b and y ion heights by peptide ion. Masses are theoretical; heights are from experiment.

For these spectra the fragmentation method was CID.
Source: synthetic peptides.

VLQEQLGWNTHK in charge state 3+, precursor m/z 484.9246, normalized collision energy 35
213.16 8 b2
341.22 2 b3
371.69 2 y6(2+)
470.26 1 b4
499.26 1 y4
556.78 14 y9(2+)
598.32 1 b5
620.81 100 y10(2+)
677.35 22 y11(2+)
742.36 2 y6

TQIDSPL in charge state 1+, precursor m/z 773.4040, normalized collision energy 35
229.15 3 y2
230.11 7 b2
316.19 12 y3
343.20 11 b3
431.21 2 y4
458.22 8 b4
544.30 11 y5
545.26 100 b5
642.31 10 b6

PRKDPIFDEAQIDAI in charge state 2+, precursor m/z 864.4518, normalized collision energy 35
382.26 6 b3
431.25 2 y4
497.28 29 b4
559.31 5 y5
585.30 5 b10(2+)
594.34 2 b5
630.35 3 y6
649.33 29 b11(2+)
705.87 63 b12(2+)
707.42 12 b6
759.39 5 y7
763.39 75 b13(2+)
798.90 100 b14(2+)
854.49 8 b7
969.52 22 b8
1098.56 8 b9
1169.59 6 b10
1231.62 17 y11
1297.65 6 b11
1410.74 2 b12